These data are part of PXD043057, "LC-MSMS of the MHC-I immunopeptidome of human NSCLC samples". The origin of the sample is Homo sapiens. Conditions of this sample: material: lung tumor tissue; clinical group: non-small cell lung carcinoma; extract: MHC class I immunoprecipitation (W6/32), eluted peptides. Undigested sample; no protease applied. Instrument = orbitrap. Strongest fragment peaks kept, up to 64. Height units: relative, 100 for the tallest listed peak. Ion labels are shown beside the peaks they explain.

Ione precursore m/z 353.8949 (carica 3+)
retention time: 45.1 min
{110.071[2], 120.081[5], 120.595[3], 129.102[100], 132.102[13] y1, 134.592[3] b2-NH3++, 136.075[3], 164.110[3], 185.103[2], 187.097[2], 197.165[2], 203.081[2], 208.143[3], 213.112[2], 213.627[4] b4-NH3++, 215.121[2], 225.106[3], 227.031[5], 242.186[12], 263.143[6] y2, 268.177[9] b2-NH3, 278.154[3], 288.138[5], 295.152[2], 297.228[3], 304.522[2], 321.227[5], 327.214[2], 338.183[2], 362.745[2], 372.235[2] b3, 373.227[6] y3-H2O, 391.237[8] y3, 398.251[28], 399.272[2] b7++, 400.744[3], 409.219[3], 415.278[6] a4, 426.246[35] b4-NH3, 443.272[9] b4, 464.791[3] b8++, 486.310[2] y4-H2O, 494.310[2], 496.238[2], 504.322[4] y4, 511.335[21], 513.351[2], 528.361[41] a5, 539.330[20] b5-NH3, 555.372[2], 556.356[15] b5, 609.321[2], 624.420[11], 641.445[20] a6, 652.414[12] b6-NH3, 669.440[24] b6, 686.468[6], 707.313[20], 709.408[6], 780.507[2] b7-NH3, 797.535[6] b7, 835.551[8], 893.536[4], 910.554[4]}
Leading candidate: KRSAILKMI
ID confidence: very strong, 99%
Theoretical neutral mass: 1058.6634 Da
Bond coverage: 6 of 8